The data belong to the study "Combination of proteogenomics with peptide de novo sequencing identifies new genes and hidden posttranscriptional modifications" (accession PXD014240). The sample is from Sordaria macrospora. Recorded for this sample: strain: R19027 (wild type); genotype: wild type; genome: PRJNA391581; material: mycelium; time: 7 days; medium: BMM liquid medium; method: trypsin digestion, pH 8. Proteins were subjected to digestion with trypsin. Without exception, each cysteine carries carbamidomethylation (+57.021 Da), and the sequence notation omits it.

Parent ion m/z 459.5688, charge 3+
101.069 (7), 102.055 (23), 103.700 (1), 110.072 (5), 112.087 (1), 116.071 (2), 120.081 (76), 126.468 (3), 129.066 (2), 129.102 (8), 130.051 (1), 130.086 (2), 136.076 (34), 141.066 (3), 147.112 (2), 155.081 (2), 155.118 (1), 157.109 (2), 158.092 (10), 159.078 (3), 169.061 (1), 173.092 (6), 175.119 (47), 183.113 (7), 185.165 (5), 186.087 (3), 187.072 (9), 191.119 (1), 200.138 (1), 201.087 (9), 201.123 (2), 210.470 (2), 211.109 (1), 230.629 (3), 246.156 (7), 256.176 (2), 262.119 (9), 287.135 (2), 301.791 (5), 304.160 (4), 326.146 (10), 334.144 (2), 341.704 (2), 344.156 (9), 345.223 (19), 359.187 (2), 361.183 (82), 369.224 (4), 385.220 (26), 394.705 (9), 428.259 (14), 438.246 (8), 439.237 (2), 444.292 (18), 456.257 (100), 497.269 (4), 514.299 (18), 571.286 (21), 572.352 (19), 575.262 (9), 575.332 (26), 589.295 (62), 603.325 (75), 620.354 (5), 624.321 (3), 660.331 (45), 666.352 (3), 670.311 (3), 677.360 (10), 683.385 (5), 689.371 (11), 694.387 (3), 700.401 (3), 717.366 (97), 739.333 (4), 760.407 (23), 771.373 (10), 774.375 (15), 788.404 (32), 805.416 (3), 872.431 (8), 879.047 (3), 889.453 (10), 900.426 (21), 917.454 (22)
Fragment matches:
immonium E	102.055
immonium R-NH3	112.087
b2-NH3²⁺	120.081
y1-H2O	157.109
y1-NH3	158.092
internal-GE-CO	159.078
internal-GE-H2O	169.061
internal-EA-CO	173.092
y1	175.119
internal-NA	186.087
internal-GE	187.072
internal-EA	201.087
y4²⁺	230.629
b2	256.176
internal-FN	262.119
y2-NH3	287.135
y2	304.160
y3-NH3	344.156
b6²⁺	359.187
y3	361.183
b3	385.220
b7²⁺	394.705
a4	428.259
b4-H2O	438.246
b4	456.257
y5-H2O	571.286
a5	575.332
y5	589.295
b5	603.325
y6	660.331
a6	689.371
b6	717.366
a7	760.407
b7-NH3	771.373
y7	774.375
b7	788.404
a8	889.453
b8-NH3	900.426
b8	917.454
Candidate: RVEAFNAEVGER - 99%
Modified residues: none
Chemical formula: C58H93N19O20
Matched intensity: 78%
Cleavages seen: 10 of 11
Organism: Sordaria macrospora
Precursor neutral mass: 1375.685 Da
Residues the ladder does not order: R1-V2
Probably mixed in: KSLNAYQQVVAR, charge 3, m/z 459.59; its peaks: y2 246.156, y3 345.223, y4 444.292, b5 514.299, y5 572.352, b6 677.360, b7 805.416